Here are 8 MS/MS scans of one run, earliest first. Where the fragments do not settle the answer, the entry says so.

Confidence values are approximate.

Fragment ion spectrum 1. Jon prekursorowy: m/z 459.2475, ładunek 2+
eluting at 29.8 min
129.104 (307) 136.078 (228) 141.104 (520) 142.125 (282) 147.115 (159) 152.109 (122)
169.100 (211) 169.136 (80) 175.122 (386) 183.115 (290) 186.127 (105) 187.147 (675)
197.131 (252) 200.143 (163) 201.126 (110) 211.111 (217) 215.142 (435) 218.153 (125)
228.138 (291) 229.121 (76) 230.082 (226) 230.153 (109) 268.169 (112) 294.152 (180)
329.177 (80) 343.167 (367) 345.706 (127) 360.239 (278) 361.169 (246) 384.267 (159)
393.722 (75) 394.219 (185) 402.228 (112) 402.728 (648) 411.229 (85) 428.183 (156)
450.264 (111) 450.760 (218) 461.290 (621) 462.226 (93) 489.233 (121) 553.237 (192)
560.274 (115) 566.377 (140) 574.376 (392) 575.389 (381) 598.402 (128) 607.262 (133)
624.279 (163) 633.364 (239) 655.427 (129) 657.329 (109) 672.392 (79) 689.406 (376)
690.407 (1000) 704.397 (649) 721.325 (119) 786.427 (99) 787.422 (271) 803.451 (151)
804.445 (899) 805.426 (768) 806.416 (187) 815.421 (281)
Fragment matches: -
Candidate: no confident match

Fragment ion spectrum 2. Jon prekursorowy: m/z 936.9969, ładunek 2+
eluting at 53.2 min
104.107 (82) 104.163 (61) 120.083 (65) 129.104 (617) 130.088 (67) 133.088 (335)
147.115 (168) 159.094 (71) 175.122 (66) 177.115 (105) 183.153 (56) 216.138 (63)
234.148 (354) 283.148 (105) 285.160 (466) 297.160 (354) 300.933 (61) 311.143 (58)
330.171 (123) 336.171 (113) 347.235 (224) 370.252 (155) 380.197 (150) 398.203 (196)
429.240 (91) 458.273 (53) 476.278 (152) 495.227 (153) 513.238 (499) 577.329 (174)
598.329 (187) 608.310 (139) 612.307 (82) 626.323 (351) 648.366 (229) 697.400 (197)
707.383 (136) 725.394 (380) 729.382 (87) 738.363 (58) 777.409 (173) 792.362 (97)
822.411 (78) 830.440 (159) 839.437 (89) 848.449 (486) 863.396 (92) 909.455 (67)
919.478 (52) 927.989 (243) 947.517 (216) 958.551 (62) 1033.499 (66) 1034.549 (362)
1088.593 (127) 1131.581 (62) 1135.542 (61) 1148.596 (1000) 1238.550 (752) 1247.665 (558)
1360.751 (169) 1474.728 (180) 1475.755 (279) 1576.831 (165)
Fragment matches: 147.12 y1 +K, 234.15 y2 +S, 347.24 y3 +L, 476.28 y4 +E, 577.33 y5 +T, 648.37 y6 +A, 777.41 y7 +E, 848.45 y8 +A, 947.52 y9 +V, 1034.55 y10 +S, 1148.60 y11 +N, 1247.67 y12 +V, 1360.75 y13 +L, 1576.83 y15 +TD, 297.16 b3 +AN(-nh3)K, 513.24 b5 +TD, 626.32 b6 +L, 725.39 b7 +V, 839.44 b8 +N, 129.10 y1-18, 130.09 y1-17, 216.14 y2-18, 830.44 y8-18, 729.38 y14-18^2, 380.20 b4-18, 495.23 b5-18, 608.31 b6-18, 707.38 b7-18, 822.41 b8-17, 598.33 a6, 697.40 a7, 927.99 parent-18^2, 330.17 internal TDL, 429.24 internal TDLV
Candidate: AN(-nh3)KTDLVNSVAEATELSK
Reliability: weak

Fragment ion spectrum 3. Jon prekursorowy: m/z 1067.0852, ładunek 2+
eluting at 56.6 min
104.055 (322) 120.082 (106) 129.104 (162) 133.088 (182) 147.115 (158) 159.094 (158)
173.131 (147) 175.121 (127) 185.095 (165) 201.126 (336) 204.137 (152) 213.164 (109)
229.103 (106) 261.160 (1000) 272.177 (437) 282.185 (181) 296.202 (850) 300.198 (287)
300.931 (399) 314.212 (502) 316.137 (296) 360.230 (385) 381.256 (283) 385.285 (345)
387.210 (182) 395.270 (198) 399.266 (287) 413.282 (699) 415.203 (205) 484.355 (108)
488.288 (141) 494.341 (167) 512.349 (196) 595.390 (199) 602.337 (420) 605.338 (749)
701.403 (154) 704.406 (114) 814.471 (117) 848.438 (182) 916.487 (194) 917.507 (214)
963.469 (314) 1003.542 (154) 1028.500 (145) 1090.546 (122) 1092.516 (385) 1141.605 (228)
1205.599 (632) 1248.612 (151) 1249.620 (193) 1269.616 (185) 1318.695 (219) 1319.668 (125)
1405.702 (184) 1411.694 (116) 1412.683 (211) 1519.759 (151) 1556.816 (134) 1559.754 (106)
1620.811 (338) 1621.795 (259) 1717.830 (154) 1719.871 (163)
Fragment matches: 147.12 y1 +K, 204.14 y2 +G, 261.16 y3 +G, 360.23 y4 +V, 488.29 y5 +Q, 602.34 y6 +N, 701.40 y7 +V, 848.44 y8 +M(ox), 963.47 y9 +D, 1092.52 y10 +E, 1205.60 y11 +L, 1318.70 y12 +I, 1405.70 y13 +S, 1519.76 y14 +N, 1620.81 y15 +T, 1719.87 y16 +V, 201.13 b2 +LS, 314.21 b3 +I, 413.28 b4 +V, 512.35 b5 +V, 814.47 b8 +TNS, 129.10 y1-18, 1141.61 y11-64, 1556.82 y15-64, 296.20 b3-18, 395.27 b4-18, 494.34 b5-18, 595.39 b6-18, 173.13 a2, 385.29 a4, 484.36 a5, 213.16 internal IV, 282.19 internal SIV-18, 300.20 internal SIV, 399.27 internal SIVV, 104.06 Imm-M
Candidate: LSIVVTNSILEDM(ox)VNQVGGK as its M+1 isotope
Reliability: very strong

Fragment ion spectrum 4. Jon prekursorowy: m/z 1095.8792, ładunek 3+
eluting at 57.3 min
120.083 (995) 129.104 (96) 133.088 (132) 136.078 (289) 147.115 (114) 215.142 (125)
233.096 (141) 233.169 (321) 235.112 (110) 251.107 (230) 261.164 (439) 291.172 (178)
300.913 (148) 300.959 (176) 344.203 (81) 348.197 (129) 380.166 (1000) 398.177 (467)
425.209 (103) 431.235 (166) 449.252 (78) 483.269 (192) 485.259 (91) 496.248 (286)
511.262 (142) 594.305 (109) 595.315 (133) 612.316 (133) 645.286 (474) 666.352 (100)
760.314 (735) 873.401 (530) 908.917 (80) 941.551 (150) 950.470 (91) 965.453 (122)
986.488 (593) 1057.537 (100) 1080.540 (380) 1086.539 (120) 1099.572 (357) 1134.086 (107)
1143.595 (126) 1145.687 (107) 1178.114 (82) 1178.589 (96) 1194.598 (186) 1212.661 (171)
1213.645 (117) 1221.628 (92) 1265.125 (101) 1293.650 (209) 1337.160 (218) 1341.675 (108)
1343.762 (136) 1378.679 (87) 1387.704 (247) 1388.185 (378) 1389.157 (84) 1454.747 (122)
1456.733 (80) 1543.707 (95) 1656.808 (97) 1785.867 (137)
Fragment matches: 147.12 y1 +K, 291.17 y3 +SG, 485.26 y5 +GH, 645.29 y6 +C(cam), 760.31 y7 +D, 873.40 y8 +I, 986.49 y9 +L, 1099.57 y10 +L, 1212.66 y11 +L, 1454.75 y13 +NQ, 1656.81 y15 +SD, 1785.87 y16 +E, 1221.63 y23^2, 1265.13 y24^2 +S, 1293.65 y25^2 +G, 1337.16 y26^2 +S, 251.11 b2 +YS, 398.18 b3 +F, 511.26 b4 +L, 612.32 b5 +T, 129.10 y1-18, 1378.68 y27-18^2, 233.10 b2-18, 380.17 b3-18, 594.31 b5-18, 483.27 a4, 215.14 internal LT, 233.17 internal FL-28, 235.11 internal SF, 261.16 internal FL, 348.20 internal SFL, 120.08 Imm-F, 136.08 Imm-Y
Candidate: YSFLTSGSSGNATLIESDNQLLLIDC(cam)GHSGK as its M+1 isotope
Reliability: very strong

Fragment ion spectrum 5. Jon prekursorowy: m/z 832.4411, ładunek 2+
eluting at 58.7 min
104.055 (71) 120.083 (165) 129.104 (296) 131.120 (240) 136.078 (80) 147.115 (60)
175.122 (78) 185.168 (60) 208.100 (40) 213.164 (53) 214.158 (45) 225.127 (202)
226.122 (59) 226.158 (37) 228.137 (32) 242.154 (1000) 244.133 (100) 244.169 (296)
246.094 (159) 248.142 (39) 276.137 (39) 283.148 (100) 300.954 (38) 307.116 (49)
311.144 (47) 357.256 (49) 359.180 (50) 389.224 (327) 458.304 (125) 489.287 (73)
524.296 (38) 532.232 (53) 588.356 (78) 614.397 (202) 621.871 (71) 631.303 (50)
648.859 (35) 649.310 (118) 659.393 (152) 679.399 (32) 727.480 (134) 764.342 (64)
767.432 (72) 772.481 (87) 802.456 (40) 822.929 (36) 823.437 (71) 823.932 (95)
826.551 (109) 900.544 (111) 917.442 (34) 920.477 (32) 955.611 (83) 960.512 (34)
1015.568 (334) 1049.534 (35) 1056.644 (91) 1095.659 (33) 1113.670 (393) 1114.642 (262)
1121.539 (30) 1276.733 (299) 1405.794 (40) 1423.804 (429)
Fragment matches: 175.12 y1 +R, 489.29 y4 +NSI, 588.36 y5 +V, 659.39 y6 +A, 772.48 y7 +L, 900.54 y8 +Q, 1015.57 y9 +D, 1114.64 y10 +V, 621.87 y11^2 +K, 307.12 b2 +(fo)-MF, 649.31 b5 +DKV, 764.34 b6 +D, 532.23 b4-18, 631.30 b5-18, 823.44 parent-18^2, 823.93 parent-17^2, 104.06 Imm-M, 120.08 Imm-F
Candidate: (fo)-MFDKVDQLAVNSIR
Reliability: strong

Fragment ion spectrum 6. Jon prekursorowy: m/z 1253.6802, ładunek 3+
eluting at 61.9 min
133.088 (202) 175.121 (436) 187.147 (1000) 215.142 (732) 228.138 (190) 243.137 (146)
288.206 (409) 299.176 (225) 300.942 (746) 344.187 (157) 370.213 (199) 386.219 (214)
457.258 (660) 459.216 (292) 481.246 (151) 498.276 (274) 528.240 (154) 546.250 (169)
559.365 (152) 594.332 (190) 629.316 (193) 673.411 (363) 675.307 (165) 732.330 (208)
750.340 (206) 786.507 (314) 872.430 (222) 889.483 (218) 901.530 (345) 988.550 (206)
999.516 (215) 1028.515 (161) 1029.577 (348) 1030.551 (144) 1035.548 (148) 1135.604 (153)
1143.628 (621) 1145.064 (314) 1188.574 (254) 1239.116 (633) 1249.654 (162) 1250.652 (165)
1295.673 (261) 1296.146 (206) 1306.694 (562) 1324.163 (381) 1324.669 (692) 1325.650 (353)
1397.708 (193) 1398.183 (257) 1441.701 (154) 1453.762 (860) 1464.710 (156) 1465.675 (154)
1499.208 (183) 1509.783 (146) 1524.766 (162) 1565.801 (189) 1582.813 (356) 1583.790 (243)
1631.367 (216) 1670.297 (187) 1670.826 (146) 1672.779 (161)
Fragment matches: 175.12 y1 +R, 288.21 y2 +L, 559.37 y5 +TAV, 673.41 y6 +N, 901.53 y8 +DI, 1029.58 y9 +Q, 1143.63 y10 +N, 1306.69 y11 +Y, 1453.76 y12 +F, 1582.81 y13 +E, 1631.37 y28^2, 299.18 b3 +IAN, 370.21 b4 +A, 498.28 b5 +Q, 481.25 b5-17, 594.33 b6-17
Candidate: IANAQLELN(deam)SQLKPLSDLNIEFYNQDINTAVLR
Reliability: weak
Other possibilities: IANAQLELNSQLKPLSDLN(deam)IEFYNQDINTAVLR - very weak; IANAQLELNSQLKPLSDLNIEFYNQDINTAVLR as its M+1 isotope - very weak; IANAQLELNSQ(deam)LKPLSDLNIEFYNQDINTAVLR - very weak

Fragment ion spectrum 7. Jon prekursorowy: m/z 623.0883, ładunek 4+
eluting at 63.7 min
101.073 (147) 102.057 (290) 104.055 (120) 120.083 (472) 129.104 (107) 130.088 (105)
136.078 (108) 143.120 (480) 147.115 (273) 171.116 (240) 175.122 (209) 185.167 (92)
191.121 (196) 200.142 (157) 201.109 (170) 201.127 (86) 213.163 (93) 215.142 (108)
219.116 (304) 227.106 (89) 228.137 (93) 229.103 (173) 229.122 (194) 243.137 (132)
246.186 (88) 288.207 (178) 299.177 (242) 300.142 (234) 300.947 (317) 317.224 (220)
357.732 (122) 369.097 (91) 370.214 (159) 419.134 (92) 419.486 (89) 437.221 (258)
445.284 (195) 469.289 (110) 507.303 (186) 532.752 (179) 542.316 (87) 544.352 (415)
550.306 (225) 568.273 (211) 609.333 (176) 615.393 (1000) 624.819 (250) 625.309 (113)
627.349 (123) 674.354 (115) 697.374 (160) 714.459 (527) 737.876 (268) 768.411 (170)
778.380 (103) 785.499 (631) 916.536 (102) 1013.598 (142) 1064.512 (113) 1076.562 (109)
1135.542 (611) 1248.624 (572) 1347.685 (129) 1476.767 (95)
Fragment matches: 147.12 y1 +K, 246.19 y2 +V, 317.22 y3 +A, 445.28 y4 +Q, 544.35 y5 +V, 615.39 y6 +A, 714.46 y7 +V, 357.73 y7^2, 785.50 y8 +A, 916.54 y9 +M, 1013.60 y10 +P, 507.30 y10^2, 1064.51 b10, 1135.54 b11 +A, 1248.62 b12 +L, 1347.69 b13 +V, 129.10 y1-18, 130.09 y1-17, 299.18 internal AVQ, 300.14 internal PMA, 370.21 internal AVQA, 101.07 Imm-Q, 102.06 Imm-E, 104.06 Imm-M
Candidate: LPESLSLQDGALVEPMAVAVQAVK with an aluminium ion in place of three protons (+23.958 Da) (unlocalised)
Reliability: strong

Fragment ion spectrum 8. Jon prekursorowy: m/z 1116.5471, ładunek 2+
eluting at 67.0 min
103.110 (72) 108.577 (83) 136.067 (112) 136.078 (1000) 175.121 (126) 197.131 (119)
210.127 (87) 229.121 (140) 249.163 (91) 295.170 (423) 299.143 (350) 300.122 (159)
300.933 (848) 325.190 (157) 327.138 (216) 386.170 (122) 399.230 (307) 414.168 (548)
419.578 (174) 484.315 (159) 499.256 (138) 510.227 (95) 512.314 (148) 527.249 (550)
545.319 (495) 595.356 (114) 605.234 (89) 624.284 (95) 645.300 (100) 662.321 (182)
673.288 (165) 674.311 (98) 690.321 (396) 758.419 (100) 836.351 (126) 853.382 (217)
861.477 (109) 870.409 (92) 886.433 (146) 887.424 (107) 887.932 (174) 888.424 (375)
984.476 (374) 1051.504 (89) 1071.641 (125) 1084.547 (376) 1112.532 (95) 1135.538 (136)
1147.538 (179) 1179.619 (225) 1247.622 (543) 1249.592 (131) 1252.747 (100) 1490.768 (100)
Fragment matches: 295.17 y2 +YI, 887.42 y7, 984.48 y8 +P, 1147.54 y9 +Y, 399.23 b4, 512.31 b5 +I, 888.42 b8 +TC(cam)D, 1084.55 b10 +PV, 1247.62 b11 +Y, 595.36 b6-18, 870.41 b8-18, 484.32 a5, 300.12 internal PSD, 414.17 internal PSDN, 527.25 internal PSDNL, 690.32 internal PSDNLY, 136.08 Imm-Y
Candidate: LGLDITC(cam)DPVYPSDNLYYI as its M+1 isotope
Reliability: strong

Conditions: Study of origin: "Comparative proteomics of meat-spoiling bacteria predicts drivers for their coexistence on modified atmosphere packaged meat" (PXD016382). Experimental condition: material: bacterial cells; medium: meat simulation medium; time: exponential growth phase. The digest was prepared with trypsin. Run on Q Exactive HF-X, fragmented with HCD.